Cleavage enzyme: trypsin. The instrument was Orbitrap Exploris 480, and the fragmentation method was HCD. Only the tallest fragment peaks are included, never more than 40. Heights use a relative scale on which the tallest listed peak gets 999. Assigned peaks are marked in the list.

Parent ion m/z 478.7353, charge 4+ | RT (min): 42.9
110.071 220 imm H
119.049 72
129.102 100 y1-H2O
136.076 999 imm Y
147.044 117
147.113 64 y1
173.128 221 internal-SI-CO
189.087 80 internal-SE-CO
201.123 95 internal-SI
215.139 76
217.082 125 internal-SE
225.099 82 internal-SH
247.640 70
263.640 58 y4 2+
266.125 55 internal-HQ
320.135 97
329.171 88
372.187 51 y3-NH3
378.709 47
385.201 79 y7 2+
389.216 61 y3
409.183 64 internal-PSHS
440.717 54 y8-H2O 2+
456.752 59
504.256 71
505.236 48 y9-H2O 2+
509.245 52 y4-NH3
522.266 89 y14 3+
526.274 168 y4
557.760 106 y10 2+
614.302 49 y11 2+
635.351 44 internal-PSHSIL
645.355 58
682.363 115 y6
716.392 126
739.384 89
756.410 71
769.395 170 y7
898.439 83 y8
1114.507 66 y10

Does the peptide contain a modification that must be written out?
No modification to report.

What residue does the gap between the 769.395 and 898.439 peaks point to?
For a gap of 129.044, the match is glutamate (E), with residue mass 129.043.

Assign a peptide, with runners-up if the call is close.
YPSHSILSEESGVHQNK [firm]

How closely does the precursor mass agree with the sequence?
Error in ppm: -0.1 (calculated m/z 478.7353).

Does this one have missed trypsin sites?
No site was missed.